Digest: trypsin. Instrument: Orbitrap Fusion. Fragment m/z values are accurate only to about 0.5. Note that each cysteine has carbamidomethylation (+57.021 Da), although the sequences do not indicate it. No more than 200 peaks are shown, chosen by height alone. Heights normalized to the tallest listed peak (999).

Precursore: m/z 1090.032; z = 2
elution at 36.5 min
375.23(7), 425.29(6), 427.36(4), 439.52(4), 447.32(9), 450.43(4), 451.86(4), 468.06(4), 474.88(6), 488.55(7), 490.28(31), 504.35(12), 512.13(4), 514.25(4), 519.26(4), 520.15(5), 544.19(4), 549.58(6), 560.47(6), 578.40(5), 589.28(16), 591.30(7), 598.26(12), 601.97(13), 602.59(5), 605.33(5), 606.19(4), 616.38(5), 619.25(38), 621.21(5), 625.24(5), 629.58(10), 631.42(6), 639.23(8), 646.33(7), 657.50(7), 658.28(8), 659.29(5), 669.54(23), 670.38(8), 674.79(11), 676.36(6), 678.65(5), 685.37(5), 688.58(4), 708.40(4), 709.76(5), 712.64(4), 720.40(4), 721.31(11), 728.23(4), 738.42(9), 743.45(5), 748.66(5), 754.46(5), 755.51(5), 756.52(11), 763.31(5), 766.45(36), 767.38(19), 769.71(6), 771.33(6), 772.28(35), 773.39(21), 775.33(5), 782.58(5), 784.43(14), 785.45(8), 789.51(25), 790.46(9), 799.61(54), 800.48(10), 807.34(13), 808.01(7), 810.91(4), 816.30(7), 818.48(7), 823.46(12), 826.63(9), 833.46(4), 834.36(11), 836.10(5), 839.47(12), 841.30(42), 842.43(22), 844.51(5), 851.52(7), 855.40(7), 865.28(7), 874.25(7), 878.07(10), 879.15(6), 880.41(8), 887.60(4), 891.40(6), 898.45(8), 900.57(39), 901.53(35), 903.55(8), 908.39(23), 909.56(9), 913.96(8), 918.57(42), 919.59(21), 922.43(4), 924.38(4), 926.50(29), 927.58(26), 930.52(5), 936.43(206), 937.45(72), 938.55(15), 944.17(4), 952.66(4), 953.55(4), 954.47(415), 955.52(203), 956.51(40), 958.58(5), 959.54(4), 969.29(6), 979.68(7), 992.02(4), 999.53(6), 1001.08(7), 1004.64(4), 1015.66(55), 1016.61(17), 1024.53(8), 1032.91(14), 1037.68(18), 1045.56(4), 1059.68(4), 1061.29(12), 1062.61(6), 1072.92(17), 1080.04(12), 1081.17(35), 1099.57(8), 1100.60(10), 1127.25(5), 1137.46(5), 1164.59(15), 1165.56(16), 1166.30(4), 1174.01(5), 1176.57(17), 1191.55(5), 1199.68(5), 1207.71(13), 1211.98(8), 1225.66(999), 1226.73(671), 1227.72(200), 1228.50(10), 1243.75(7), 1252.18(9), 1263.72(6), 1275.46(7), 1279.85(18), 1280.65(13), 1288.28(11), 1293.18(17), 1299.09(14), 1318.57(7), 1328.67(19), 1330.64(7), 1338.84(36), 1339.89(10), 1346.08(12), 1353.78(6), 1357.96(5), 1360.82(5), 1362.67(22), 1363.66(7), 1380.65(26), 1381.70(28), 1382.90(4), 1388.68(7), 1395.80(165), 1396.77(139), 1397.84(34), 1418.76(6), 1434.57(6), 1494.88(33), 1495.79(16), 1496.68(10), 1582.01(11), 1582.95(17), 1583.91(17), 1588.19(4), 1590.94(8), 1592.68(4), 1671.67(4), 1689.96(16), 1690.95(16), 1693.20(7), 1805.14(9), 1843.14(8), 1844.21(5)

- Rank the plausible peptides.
  DGYDFSVGIPIDTPIVDAER - high

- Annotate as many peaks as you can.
  y11 at 1225.66, y11 M+1 at 1226.73, b9 at 954.47, b9-H2O at 936.43, b9 M+1 at 955.52, y13 at 1395.80, y13 M+1 at 1396.77, y9 at 1015.66, y7 at 799.61, b8 at 841.30, y8 at 900.57, y12 at 1338.84, b7-H2O at 766.45, precursor-H2O²⁺ at 1081.17, y14 at 1494.88, y4 at 490.28, a9 at 926.50, b13 at 1380.65, b13-H2O at 1362.67, b8 M+1 at 842.43, b7-H2O M+1 at 767.38, y9 M+1 at 1016.61, y14 M+1 at 1495.79, y7 M+1 at 800.48, y12 M+1 at 1339.89, b13-H2O M+1 at 1363.66

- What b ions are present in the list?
  b8, b9 and b13.